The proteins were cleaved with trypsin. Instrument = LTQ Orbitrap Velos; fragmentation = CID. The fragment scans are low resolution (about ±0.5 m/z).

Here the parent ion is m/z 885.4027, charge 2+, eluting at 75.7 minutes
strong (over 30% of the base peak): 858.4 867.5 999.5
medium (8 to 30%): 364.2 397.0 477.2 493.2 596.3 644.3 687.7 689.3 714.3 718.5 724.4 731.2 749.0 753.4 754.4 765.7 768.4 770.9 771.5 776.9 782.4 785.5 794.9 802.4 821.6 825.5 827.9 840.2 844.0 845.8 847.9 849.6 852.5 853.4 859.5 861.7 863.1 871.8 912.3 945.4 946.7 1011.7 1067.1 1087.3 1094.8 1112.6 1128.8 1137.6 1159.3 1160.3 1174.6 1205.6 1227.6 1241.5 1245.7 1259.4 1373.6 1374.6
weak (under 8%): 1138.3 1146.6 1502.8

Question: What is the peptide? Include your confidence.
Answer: FESFFLSSTQAQQSY (very strong)

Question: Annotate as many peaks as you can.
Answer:
- b3, 364.2
- y3, 397.0
- b4-H2O, 493.2
- y5, 596.3
- y6, 724.4
- b6-H2O, 753.4
- b6-H2O iso1, 754.4
- b6, 771.5
- y7, 825.5
- b7, 858.4
- b7 iso1, 859.5
- y8, 912.3
- b8, 945.4
- y9, 999.5
- y10, 1112.6
- a10, 1146.6
- b10, 1174.6
- b11-H2O, 1227.6
- b11, 1245.7
- b12, 1373.6
- b12 iso1, 1374.6

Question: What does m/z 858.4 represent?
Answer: What appears at m/z 858.4 is b7, namely the first 7 residues (FESFFLS), charge 1+.

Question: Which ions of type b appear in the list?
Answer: b3, b6, b7, b8, b10, b11 and b12.

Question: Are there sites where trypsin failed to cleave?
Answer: No.

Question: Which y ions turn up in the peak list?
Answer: y3, y5, y6, y7, y8, y9 and y10.